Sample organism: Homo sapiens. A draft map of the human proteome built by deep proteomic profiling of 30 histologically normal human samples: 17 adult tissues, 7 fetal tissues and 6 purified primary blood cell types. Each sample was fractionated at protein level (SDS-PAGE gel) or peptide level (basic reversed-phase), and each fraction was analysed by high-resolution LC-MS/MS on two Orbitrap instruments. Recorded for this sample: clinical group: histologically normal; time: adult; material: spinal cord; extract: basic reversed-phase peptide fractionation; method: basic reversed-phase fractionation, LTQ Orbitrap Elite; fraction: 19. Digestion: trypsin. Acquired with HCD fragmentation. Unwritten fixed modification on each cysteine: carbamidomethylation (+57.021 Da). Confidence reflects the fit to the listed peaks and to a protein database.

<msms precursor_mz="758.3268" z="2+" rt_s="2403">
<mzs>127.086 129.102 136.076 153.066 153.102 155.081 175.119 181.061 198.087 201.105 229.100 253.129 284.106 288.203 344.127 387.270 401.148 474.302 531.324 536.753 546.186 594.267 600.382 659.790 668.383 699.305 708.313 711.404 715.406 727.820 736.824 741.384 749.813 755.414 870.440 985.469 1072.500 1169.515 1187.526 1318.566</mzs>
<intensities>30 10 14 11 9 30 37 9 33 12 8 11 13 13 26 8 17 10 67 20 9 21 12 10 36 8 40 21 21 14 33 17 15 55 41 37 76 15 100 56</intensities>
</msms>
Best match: (+43.01)-GPMDSDDSHGSVLR
Reliability: high
Modifications: carbamylation on the N-terminus
Formula: C59H94N20O25S
Error: -1.9 ppm
Share of listed intensity explained: 73%
Order taken from the database: none
Marked peaks:
y1	175.12
b2	198.09
internal-PM-CO	201.11
internal-PM	229.10
y2	288.20
internal-PMD	344.13
y3	387.27
y4	474.30
y5	531.32
y10^2+	536.75
internal-PMDSD	546.19
y11^2+	594.27
y12^2+	659.79
y6	668.38
y13-H2O^2+	699.31
y13^2+	708.31
p-NH3^2+	749.81
y7	755.41
y8	870.44
y9	985.47
y10	1072.50
y11-H2O	1169.52
y11	1187.53
y12	1318.57